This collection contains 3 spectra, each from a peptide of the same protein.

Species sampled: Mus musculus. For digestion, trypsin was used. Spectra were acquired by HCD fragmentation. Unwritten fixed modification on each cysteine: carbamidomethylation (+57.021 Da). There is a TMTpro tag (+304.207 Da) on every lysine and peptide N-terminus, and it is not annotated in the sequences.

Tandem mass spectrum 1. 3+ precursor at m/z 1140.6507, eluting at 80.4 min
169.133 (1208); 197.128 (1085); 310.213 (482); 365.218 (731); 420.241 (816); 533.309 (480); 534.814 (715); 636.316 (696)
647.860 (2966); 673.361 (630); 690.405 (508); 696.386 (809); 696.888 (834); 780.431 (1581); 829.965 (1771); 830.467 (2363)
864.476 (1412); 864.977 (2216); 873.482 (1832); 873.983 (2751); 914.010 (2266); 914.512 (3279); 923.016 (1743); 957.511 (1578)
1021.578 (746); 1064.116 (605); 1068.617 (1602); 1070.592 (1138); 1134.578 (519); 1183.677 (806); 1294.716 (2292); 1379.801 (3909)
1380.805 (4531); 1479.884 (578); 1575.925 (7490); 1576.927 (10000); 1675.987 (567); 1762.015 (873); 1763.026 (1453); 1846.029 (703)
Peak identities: y16 iso1 1576.927 | y16 1575.925 | y14 iso1 1380.805 | y14 1379.801 | b12-H2O^2 iso1 914.512 | b6^2 647.860 | b11^2 iso1 873.983 | b10^2 iso1 830.467 | b6 1294.716 | b12-H2O^2 914.010 | b11-H2O^2 iso1 864.977 | b11^2 873.482 | b10^2 829.965 | b12^2 923.016 | b4 1068.617 | b9^2 780.431 | y10 957.511 | y18 iso1 1763.026 | b11-H2O^2 864.476 | VP-CO internal 169.133 | y11 1070.592 | VP internal 197.128 | y18 1762.015 | b7^2 iso1 696.888 | b1 420.241 | b7^2 696.386 | y12 1183.677 | PPAV internal 365.218 | b4^2 534.814 | b3 636.316 | y7 673.361 | y14^2 690.405 | PVL internal 310.213
Sequence: DSEKPEPPAVSVPVPVLLGNLSGPGLSR (high, 99%)

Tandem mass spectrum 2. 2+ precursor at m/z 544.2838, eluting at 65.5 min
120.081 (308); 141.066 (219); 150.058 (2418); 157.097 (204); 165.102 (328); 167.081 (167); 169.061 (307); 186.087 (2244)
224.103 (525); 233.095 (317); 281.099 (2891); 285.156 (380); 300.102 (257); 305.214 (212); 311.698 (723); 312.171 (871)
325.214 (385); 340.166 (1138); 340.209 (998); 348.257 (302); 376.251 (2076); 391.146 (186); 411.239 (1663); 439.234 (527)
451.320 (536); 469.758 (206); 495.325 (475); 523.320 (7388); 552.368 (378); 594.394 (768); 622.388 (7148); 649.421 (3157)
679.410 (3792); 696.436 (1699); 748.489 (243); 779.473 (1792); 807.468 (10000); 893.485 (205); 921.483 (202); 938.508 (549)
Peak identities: b5 807.468 | b2 523.320 | b3 622.388 | b4 679.410 | y2 281.099 | y1 150.058 | GQ internal 186.087 | b1 376.251 | a5 779.473 | a3 594.394 | b6 938.508 | a2 495.325 | VGQ internal 285.156 | Imm-F 120.081 | a1 348.257 | intact tag 305.214 | VG internal 157.097 | b6-NH3 921.483 | y3-H2O 391.146
Sequence: AFVGQMM (high, 99%)

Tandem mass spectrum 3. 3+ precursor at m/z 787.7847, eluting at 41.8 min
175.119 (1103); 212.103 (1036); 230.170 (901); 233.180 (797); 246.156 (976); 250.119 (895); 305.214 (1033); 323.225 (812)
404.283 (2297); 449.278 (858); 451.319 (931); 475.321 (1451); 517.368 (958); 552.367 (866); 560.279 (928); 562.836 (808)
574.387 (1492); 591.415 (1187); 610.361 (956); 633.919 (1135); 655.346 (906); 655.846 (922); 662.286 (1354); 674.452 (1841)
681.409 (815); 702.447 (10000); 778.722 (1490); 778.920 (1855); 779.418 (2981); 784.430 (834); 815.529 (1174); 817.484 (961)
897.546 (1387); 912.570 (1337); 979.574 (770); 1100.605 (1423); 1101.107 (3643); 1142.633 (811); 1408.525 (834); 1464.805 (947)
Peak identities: b2 897.546 | intact tag 305.214 | b5^2 610.361 | y10 1464.805 | y1 451.319 | y2 552.367 | b2^2 449.278 | b8^2 784.430 | y3 681.409 | y7 1142.633 | y6 979.574
Sequence: CKPPQYGQLETK (high, 99%)

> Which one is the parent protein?
Protein MON2 homolog (Mon2, Q80TL7).